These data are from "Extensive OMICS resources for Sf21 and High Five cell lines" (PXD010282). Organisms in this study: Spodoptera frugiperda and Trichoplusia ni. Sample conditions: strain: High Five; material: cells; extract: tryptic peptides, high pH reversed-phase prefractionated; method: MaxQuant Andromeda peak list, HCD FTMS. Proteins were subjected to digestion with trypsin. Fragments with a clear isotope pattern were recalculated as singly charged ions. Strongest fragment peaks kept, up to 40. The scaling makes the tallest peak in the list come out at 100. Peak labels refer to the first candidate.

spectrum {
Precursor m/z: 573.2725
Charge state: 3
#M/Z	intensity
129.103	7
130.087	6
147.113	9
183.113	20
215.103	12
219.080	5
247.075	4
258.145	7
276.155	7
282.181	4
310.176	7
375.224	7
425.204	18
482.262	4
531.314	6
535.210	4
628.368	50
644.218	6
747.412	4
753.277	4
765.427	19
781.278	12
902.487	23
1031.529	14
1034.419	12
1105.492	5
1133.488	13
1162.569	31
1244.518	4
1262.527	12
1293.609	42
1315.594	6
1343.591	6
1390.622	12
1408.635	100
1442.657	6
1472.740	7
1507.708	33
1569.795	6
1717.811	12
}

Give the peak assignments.
y1 147.113; y2 276.155; y3 375.224; y5 531.314; y6 628.368; y7 765.427; y8 902.487; y9 1031.529; y10 1162.569; y11 1293.609; y12 1408.635; y13 1507.708; b3 310.176; b4 425.204; b11 1244.518; b12 1343.591; b13 1442.657; y1-H2O 129.103; y1-NH3 130.087; y2-H2O 258.145; y7-H2O 747.412; y12-H2O 1390.622; a2 183.113; a3 282.181; a12 1315.594; parent 1717.811; internal VD 215.103; internal DM-CO 219.080; internal DM 247.075; internal PGVVE 482.262; internal MEHH 535.210

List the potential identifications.
(-17.03)-QVVDMMEHHPGVVEK [firm]

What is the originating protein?
Serine protease K12H4.7 (LOC113496074, A0A7E5VRR0, Trichoplusia ni), residues 237 to 251.